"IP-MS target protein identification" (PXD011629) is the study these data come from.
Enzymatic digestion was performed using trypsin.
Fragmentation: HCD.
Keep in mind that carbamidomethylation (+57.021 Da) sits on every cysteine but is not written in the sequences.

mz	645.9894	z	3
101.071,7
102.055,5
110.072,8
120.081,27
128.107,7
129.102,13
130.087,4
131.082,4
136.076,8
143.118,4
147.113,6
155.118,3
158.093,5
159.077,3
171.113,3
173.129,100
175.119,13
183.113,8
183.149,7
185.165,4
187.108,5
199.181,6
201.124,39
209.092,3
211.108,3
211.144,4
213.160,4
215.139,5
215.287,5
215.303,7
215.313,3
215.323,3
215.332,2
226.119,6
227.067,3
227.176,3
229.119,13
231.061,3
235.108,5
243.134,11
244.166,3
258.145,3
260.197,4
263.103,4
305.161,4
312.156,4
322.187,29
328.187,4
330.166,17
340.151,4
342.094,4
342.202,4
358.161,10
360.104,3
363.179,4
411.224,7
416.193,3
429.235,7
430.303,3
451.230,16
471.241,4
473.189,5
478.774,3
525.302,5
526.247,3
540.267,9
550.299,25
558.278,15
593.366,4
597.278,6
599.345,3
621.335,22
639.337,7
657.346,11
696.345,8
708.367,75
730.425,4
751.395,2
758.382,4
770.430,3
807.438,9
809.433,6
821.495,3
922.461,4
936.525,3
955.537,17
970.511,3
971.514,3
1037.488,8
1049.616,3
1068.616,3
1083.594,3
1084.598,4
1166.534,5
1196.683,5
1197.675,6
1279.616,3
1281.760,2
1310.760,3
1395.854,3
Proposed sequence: SLEVEVLEDDVSAVEFR - confident, 99%
Chemical formula: C84H134N20O32
Theoretical neutral mass: 1934.9473 Da
Precursor mass error: -0.5 ppm
Intensity explained: 71%
Cleavages seen: 15 of 16
Precursor neutral mass: 1934.946 Da
Peak identities:
m/z 175.119: y1 +R
m/z 322.187: y2 +F
m/z 451.230: y3 +E
m/z 226.119: y3^2
m/z 550.299: y4 +V
m/z 621.335: y5 +A
m/z 708.367: y6 +S
m/z 807.438: y7 +V
m/z 922.461: y8 +D
m/z 1037.488: y9 +D
m/z 1166.534: y10 +E
m/z 1279.616: y11 +L
m/z 201.124: b2 +SL
m/z 330.166: b3 +E
m/z 429.235: b4 +V
m/z 558.278: b5 +E
m/z 657.346: b6 +V
m/z 770.430: b7 +L
m/z 158.093: y1-NH3
m/z 305.161: y2-NH3
m/z 183.113: b2-H2O
m/z 312.156: b3-H2O
m/z 411.224: b4-H2O
m/z 540.267: b5-H2O
m/z 639.337: b6-H2O
m/z 173.129: a2
m/z 131.082: int. SA-CO
m/z 143.118: int. AV-CO
m/z 159.077: int. SA
m/z 171.113: int. AV
m/z 185.165: int. VL-CO
m/z 187.108: int. VS
m/z 211.108: int. EV-H2O
m/z 213.160: int. VL
m/z 215.139: int. LE-CO
m/z 229.119: int. EV
m/z 231.061: int. DD
m/z 243.134: int. LE
m/z 258.145: int. VSA
m/z 328.187: int. VEV
m/z 340.151: int. EVE-H2O
m/z 342.094: int. EDD-H2O
m/z 342.202: int. LEV
m/z 358.161: int. EVE
m/z 360.104: int. EDD
m/z 473.189: int. LEDD
m/z 102.055: immonium E
m/z 120.081: immonium F